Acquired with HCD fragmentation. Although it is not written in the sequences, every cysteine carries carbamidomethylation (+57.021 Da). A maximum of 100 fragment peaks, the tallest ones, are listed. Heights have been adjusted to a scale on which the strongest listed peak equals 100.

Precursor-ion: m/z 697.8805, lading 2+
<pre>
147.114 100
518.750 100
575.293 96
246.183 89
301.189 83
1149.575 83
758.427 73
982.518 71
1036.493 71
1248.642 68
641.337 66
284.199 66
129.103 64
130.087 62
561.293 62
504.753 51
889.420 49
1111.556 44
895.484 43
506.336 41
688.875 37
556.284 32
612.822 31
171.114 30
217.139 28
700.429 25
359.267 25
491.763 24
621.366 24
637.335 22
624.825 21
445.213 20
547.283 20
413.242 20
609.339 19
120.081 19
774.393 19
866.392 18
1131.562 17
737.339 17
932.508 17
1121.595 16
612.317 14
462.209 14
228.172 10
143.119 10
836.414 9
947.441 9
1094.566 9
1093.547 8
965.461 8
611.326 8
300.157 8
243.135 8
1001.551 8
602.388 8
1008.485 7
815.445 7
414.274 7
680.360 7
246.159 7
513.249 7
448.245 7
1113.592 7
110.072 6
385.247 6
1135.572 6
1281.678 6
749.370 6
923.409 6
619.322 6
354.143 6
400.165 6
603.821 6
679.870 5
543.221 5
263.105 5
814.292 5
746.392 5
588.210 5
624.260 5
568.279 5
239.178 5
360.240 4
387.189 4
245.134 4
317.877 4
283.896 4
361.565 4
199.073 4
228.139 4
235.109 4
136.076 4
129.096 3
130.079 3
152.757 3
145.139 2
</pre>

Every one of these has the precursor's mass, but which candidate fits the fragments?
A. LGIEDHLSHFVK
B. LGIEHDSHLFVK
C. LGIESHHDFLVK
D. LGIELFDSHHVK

Best fit: C
b and y ions matched: 16 for A, 19 for B, 28 for C and 16 for D.

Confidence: confident, 99%
Assigned peaks: y1 = 147.11, b9^2 = 518.75, b10^2 = 575.29, y2 = 246.18, b10 = 1149.58, y6 = 758.43, y8 = 982.52, b9 = 1036.49, b11 = 1248.64, y11^2 = 641.34, b3 = 284.20, y1-H2O = 129.10, y1-NH3 = 130.09, b8 = 889.42, y9 = 1111.56, y7 = 895.48, y4 = 506.34, prec-H2O^2 = 688.88, y9^2 = 556.28, y10^2 = 612.82, b2 = 171.11, y3 = 359.27, y8^2 = 491.76, y5 = 621.37, b6 = 637.34, b11^2 = 624.83, b8^2 = 445.21, y9-H2O^2 = 547.28, b4 = 413.24, a6 = 609.34, immonium F = 120.08, b7 = 774.39, b10-H2O = 1131.56, y2-H2O = 228.17, a2 = 143.12, y9-H2O = 1093.55, GIE internal = 300.16, IE internal = 243.14, HDFL internal = 513.25, y7^2 = 448.25, immonium H = 110.07, a4 = 385.25, y11 = 1281.68, b6-H2O = 619.32, ESH internal = 354.14, HDF internal = 400.17, y10-H2O^2 = 603.82, DF internal = 263.11, GIES internal = 387.19, DF-CO internal = 235.11